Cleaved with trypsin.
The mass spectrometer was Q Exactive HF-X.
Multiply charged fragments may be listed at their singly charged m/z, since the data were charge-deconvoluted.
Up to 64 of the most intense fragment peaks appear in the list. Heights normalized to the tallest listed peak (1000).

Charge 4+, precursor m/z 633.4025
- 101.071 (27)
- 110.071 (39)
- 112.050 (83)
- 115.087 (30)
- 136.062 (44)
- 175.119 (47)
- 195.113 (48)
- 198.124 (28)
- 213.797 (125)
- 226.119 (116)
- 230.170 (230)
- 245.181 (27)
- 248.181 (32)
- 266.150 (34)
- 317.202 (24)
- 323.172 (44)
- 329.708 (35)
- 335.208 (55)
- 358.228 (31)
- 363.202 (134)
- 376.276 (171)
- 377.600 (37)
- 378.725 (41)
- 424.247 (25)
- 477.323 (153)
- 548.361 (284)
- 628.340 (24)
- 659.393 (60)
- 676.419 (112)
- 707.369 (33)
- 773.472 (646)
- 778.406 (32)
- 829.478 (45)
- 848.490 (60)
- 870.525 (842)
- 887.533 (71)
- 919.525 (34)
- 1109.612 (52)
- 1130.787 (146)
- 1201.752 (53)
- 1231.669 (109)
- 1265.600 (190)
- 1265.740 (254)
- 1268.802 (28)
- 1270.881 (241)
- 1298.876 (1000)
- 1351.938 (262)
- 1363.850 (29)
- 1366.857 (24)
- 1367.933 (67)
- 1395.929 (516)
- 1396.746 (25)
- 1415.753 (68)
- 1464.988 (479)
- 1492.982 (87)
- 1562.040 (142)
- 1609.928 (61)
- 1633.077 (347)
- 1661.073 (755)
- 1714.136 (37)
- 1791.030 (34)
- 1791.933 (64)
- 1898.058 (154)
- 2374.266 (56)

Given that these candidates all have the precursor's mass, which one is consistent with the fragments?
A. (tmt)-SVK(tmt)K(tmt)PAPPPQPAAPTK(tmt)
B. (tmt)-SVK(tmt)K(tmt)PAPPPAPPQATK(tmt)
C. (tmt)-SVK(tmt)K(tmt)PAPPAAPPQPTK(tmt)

The answer is B. Matching the b and y ions to the spectrum gives 8 for A, 13 for B and 8 for C.

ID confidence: 0.99
Fragment annotation: {"imm. Q": 101.07, "int. PP": 195.11, "int. PQ-28": 198.12, "int. PQ": 226.12, "whole tag": 230.17, "int. PAP": 266.15, "b1": 317.20, "int. PPQ": 323.17, "y4-18^2+": 329.71, "int. PAPP": 363.20, "y1": 376.28, "b4^3+": 377.60, "y5-17^2+": 378.73, "y2": 477.32, "y3": 548.36, "y4-17": 659.39, "y4": 676.42, "y5": 773.47, "y6": 870.53, "b4": 1130.79, "a6": 1270.88, "b6": 1298.88, "a7": 1367.93, "b7": 1395.93, "a8": 1464.99, "b8": 1492.98, "a10": 1633.08, "b10": 1661.07}